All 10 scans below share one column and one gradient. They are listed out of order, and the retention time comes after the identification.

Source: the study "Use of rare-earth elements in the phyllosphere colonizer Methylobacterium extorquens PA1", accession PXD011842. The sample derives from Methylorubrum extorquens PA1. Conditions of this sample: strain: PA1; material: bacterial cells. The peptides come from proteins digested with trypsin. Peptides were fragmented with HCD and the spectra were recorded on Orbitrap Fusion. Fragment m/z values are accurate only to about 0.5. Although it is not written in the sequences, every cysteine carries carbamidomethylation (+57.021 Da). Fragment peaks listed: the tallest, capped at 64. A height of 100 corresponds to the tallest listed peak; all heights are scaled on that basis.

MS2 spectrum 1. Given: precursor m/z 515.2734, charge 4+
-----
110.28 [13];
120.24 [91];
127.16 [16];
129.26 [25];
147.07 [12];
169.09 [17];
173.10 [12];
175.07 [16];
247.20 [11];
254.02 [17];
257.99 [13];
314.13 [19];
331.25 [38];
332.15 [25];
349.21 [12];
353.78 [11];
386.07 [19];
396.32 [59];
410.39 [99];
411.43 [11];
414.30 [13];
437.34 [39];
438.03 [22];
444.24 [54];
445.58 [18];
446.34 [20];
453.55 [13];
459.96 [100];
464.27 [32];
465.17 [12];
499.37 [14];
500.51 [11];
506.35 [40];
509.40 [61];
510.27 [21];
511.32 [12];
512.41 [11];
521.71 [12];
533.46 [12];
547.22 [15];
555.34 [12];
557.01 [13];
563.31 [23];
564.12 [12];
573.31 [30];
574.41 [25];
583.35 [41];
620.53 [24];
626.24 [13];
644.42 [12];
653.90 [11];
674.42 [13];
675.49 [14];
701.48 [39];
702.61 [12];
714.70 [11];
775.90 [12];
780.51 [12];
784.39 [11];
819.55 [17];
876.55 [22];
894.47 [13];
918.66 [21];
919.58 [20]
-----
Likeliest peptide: KGLVGHGGIVVFDDTVDMAK
ID confidence: 99%
Fragment ions: imm. H at 110.28, imm. F at 120.24, y1 at 147.07, y3-H2O at 331.25, y3 at 349.21, b8++ at 353.78, b9++ at 410.39, b5-H2O at 437.34, b10++ at 459.96, y4 at 464.27, y4 iso1 at 465.17, b11++ at 509.40, y5 at 563.31, y11++ at 620.53, b9 at 819.55, y8 at 894.47, b10 at 918.66
RT: 58.2 min

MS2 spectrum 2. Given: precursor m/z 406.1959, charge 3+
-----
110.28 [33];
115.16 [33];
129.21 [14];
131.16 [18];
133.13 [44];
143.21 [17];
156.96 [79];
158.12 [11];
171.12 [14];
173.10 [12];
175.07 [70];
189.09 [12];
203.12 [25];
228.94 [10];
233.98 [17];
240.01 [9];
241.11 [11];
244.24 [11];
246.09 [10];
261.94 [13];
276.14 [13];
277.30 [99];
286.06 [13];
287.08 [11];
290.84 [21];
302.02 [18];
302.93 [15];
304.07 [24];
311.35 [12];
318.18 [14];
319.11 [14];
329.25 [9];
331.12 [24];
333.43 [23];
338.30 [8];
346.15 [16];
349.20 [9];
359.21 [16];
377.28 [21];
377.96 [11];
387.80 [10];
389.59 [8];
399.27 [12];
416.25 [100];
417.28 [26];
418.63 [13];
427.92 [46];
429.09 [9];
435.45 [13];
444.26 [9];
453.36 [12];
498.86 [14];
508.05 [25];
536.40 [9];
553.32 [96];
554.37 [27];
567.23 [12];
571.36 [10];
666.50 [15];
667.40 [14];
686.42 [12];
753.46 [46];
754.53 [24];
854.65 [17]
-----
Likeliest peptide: SDCTSIHGIAR
ID confidence: 99%
Fragment ions: imm. H at 110.28, y1 or a2 at 175.07, b2 at 203.12, y2 at 246.09, b5++ at 276.14, y5++ at 277.30, y3 at 359.21, y7++ or y10+++ at 377.28, y4-NH3 at 399.27, y4 at 416.25, y4 iso1 at 417.28, y8++ at 427.92, y9++ at 508.05, y5 at 553.32, y5 iso1 at 554.37, y6 at 666.50, y7 at 753.46, y7 iso1 at 754.53
RT: 20.0 min

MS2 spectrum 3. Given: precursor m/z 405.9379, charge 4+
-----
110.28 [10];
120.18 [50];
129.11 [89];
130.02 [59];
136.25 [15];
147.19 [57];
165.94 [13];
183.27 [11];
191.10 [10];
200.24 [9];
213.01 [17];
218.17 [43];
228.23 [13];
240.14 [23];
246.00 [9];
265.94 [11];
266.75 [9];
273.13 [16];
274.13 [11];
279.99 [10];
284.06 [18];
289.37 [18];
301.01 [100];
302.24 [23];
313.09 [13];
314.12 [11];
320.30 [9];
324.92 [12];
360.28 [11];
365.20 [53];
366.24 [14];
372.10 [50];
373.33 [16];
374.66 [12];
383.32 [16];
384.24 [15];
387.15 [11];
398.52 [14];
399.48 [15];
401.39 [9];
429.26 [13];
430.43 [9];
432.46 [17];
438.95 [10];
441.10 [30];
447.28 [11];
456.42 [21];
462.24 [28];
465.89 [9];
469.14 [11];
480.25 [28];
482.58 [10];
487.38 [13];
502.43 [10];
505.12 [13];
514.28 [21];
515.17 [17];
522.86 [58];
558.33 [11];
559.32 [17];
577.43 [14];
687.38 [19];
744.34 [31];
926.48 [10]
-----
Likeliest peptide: YHAGEEKNDPDFAK
ID confidence: 99%
Fragment ions: imm. F at 120.18, y1-H2O at 129.11, y1 at 147.19, y3++ at 183.27, y2-H2O at 200.24, y2 at 218.17, a2 at 273.13, y5++ at 289.37, b2 at 301.01, y3 at 365.20, y3 iso1 at 366.24, b3 at 372.10, b4 at 429.26, y12+++ at 441.10, y4-H2O at 462.24, y4 at 480.25, b9++ at 522.86, b5 at 558.33, y5-H2O at 559.32, y5 at 577.43, b6 at 687.38
RT: 15.0 min

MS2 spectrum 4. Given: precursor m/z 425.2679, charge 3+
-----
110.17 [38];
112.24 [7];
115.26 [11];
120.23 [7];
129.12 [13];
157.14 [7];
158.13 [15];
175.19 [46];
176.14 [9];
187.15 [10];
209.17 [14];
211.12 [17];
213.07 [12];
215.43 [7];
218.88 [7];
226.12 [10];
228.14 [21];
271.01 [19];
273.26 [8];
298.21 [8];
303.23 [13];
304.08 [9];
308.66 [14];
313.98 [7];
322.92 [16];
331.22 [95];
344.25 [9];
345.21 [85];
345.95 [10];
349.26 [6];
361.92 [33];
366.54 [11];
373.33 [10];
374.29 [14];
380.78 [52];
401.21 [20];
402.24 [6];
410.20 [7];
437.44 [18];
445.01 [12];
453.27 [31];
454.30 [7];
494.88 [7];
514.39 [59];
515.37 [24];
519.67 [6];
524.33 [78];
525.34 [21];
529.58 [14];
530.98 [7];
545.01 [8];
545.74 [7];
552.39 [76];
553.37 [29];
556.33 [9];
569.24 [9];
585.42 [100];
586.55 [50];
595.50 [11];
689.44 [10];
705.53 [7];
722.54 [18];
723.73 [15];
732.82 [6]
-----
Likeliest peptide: ARPQVHALLLR
ID confidence: 99%
Fragment ions: imm. H at 110.17, y1-H2O at 157.14, y1-NH3 at 158.13, y1 at 175.19, b2-NH3 at 211.12, b2 at 228.14, b6++ at 345.21, y6++ at 361.92, b7++ at 380.78, y3 at 401.21, y3 iso1 at 402.24, b8++ at 437.44, b4 at 453.27, b4 iso1 at 454.30, y4 at 514.39, y4 iso1 at 515.37, y9++ at 524.33, b5 at 552.39, b5 iso1 at 553.37, y5 at 585.42, y5 iso1 at 586.55, b6 at 689.44, y6-NH3 at 705.53, y6 at 722.54
RT: 29.4 min

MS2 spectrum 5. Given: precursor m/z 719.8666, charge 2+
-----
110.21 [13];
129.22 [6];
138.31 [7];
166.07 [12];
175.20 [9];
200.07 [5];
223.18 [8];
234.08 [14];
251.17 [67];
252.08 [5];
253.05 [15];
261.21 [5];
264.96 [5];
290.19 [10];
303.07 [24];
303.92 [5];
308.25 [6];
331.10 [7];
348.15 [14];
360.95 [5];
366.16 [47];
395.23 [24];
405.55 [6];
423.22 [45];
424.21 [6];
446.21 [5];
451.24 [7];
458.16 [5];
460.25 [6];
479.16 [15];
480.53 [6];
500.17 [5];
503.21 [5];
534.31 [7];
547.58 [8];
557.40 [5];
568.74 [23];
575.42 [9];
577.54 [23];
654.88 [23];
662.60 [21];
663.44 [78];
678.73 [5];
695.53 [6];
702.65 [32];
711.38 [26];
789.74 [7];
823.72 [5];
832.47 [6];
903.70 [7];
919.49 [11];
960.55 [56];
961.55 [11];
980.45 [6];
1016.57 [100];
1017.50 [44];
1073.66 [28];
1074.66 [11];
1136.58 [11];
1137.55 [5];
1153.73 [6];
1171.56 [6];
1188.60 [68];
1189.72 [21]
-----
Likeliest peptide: LHDIGNTVEEGVR
ID confidence: 99%
Fragment ions: imm. H at 110.21, y1 at 175.20, a2 at 223.18, b2 at 251.17, y3 at 331.10, b3-H2O at 348.15, b3 at 366.16, y7++ at 395.23, a4 at 451.24, y4 at 460.25, b4 at 479.16, y12++ at 663.44, b8-H2O at 832.47, y9 at 960.55, y9 iso1 at 961.55, y10 at 1073.66, y10 iso1 at 1074.66, y11-NH3 at 1171.56, y11 at 1188.60, y11 iso1 at 1189.72
RT: 32.6 min

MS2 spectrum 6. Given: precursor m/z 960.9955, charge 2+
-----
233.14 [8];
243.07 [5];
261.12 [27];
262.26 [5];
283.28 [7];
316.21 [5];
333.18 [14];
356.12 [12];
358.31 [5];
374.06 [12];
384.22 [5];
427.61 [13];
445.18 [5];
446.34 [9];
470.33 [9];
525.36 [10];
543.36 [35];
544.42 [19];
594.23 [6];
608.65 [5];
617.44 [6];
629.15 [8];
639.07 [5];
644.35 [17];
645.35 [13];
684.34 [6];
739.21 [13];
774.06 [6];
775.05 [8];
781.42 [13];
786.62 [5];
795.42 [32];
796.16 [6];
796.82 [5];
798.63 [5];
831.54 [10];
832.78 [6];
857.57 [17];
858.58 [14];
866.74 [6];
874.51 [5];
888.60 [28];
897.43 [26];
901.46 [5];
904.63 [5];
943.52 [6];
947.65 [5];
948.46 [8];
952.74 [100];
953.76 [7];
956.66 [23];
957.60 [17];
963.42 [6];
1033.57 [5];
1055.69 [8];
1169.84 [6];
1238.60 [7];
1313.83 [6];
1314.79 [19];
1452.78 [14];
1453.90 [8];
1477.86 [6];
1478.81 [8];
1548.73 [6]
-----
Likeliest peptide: EMIAYGSNVVGGVTPGKGGK
ID confidence: 99%
Fragment ions: a2 at 233.14, b2-H2O at 243.07, b2 or y3 at 261.12, b3-H2O at 356.12, b3 at 374.06, b4 at 445.18, y5 at 446.34, y6-H2O at 525.36, y6 at 543.36, y14++ at 629.15, y7 at 644.35, y16++ at 739.21, y10 at 857.57, b9-H2O at 947.65, b9-NH3 at 948.46, y11 at 956.66, y11 iso1 at 957.60, y12 at 1055.69, y13 at 1169.84, y14-H2O at 1238.60, y15 at 1313.83
RT: 47.1 min

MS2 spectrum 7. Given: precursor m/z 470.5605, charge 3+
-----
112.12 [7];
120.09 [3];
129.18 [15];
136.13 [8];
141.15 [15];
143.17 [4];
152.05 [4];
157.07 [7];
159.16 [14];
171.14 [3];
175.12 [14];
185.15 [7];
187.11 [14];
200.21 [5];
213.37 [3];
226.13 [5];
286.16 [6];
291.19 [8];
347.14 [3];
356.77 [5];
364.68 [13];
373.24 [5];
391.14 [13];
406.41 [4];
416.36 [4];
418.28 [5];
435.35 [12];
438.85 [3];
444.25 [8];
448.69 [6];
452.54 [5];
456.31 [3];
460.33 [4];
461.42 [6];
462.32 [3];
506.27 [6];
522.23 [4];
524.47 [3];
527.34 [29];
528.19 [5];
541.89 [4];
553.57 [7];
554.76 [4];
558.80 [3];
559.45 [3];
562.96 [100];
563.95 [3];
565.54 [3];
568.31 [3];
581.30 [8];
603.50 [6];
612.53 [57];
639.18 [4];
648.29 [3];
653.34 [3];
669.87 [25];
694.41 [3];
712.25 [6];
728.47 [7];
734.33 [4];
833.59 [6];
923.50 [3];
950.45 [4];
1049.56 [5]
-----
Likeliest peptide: ADVAIYRDDTDR
ID confidence: 99%
Fragment ions: imm. Y at 136.13, a2 at 159.16, y1 at 175.12, b2 at 187.11, b3 at 286.16, y3-H2O at 373.24, y3 at 391.14, y4 at 506.27, y8++ at 527.34, y9++ at 562.96, y10++ at 612.53, y11++ at 669.87
RT: 28.5 min

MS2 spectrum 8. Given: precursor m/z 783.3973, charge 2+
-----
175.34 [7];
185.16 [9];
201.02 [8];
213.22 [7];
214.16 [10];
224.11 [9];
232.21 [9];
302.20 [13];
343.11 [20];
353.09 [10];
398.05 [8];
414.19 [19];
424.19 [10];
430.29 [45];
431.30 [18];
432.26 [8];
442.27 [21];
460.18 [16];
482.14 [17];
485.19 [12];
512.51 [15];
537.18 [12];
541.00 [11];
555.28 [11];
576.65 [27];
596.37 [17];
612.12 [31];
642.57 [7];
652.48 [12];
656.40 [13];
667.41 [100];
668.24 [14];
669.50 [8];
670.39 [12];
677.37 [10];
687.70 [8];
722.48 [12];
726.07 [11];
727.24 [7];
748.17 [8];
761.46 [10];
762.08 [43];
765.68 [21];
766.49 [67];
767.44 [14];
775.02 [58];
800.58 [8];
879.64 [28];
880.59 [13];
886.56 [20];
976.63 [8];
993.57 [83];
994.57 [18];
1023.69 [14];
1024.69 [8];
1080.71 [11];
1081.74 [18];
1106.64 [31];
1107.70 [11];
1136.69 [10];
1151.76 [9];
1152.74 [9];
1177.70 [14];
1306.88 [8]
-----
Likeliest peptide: GTTEAINLVANSYGR
ID confidence: 99%
Fragment ions: y1 at 175.34, y2-H2O at 214.16, y2 or a3 at 232.21, b5-H2O at 442.27, b5 at 460.18, b6-H2O at 555.28, y5 at 596.37, y6 at 667.41, y6 iso1 at 668.24, b7-H2O at 669.50, b7-NH3 at 670.39, y7 at 766.49, y7 iso1 at 767.44, b8 at 800.58, y8 at 879.64, y8 iso1 at 880.59, y9 at 993.57, y9 iso1 at 994.57, y10 at 1106.64, y10 iso1 at 1107.70, y11 at 1177.70
RT: 58.2 min

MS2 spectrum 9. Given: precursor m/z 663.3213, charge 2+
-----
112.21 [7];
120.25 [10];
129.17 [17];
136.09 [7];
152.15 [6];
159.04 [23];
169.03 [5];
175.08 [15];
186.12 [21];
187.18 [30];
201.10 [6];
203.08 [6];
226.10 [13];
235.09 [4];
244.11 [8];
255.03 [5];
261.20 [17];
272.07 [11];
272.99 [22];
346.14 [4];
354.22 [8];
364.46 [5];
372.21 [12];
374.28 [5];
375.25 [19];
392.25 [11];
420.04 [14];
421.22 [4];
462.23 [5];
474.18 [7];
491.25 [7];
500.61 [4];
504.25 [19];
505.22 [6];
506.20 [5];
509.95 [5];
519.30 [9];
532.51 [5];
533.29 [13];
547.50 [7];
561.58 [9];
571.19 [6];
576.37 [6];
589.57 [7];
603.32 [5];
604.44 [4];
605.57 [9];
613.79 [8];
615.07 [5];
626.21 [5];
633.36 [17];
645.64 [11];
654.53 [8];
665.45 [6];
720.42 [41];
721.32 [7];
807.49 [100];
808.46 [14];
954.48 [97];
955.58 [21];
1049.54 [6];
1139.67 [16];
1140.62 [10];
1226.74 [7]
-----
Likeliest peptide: VSGQFSSEESLR
ID confidence: 99%
Fragment ions: imm. F at 120.25, a2 at 159.04, b2-H2O at 169.03, y1 at 175.08, b2 at 187.18, b3-H2O at 226.10, b3 at 244.11, b4-H2O at 354.22, b4 at 372.21, y3 at 375.25, a5 at 491.25, y4 at 504.25, y4 iso1 at 505.22, b5 at 519.30, y11++ at 613.79, y5 at 633.36, p-H2O++ at 654.53, a7 at 665.45, y6 at 720.42, y6 iso1 at 721.32, y7 at 807.49, y7 iso1 at 808.46, y8 at 954.48, y8 iso1 at 955.58, y10 at 1139.67, y10 iso1 at 1140.62, y11 at 1226.74
RT: 34.7 min

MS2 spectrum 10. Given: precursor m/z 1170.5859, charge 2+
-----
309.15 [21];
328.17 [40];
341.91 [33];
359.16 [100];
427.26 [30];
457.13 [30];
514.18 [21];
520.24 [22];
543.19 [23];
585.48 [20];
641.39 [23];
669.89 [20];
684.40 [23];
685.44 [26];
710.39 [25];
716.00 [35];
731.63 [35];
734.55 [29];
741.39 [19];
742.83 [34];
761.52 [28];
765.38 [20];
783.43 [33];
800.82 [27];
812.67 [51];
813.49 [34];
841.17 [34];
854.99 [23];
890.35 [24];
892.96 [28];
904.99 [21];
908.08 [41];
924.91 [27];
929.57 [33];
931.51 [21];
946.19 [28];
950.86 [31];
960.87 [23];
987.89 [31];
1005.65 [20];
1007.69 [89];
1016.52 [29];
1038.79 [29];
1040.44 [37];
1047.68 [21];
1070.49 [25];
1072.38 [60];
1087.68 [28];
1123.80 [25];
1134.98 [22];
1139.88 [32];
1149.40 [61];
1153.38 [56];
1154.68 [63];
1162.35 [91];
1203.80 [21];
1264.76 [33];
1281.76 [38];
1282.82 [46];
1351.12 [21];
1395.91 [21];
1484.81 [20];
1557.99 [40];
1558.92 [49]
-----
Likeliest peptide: TPEVQEVYLQHGFGGPLEPSR
ID confidence: 99%
Fragment ions: b3 at 328.17, y3 at 359.16, b4 at 427.26, y12++ at 641.39, b6 at 684.40, b7-H2O at 765.38, b7 at 783.43, y8 at 812.67, y8 iso1 at 813.49, y10 at 1016.52, y11 at 1153.38, y12 at 1281.76, y14 at 1557.99, y14 iso1 at 1558.92
RT: 65.3 min